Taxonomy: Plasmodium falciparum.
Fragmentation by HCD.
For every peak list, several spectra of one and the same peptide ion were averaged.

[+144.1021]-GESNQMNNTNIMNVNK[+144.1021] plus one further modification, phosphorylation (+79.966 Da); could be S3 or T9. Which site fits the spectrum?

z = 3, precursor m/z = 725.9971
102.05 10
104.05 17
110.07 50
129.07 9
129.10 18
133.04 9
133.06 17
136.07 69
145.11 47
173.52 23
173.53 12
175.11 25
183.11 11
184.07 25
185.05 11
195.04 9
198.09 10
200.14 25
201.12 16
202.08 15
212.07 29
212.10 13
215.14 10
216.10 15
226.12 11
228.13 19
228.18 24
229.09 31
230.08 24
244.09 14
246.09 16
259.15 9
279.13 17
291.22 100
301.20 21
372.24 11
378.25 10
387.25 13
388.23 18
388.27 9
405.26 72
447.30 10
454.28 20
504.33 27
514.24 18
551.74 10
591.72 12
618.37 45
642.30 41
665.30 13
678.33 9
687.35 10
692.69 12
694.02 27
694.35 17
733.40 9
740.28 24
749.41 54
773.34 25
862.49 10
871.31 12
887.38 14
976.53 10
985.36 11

Putting the modification on S3 matches b5 at 740.28, b6 at 871.31 and b7 at 985.36; putting it on T9 does not. [+144.1021]-GES[+79.9663]NQMNNTNIMNVNK[+144.1021], modified at S3.

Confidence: 99%
Annotated peaks:
  102.05 imm E
  104.05 imm M
  145.11 cleaved tag
  291.22 y1
  387.25 y2-H2O
  388.23 y2-NH3
  405.26 y2
  504.33 y3
  514.24 b4-H3PO4
  618.37 y4
  642.30 b5-H3PO4
  740.28 b5
  749.41 y5
  773.34 b6-H3PO4
  862.49 y6
  871.31 b6
  887.38 b7-H3PO4
  976.53 y7
  985.36 b7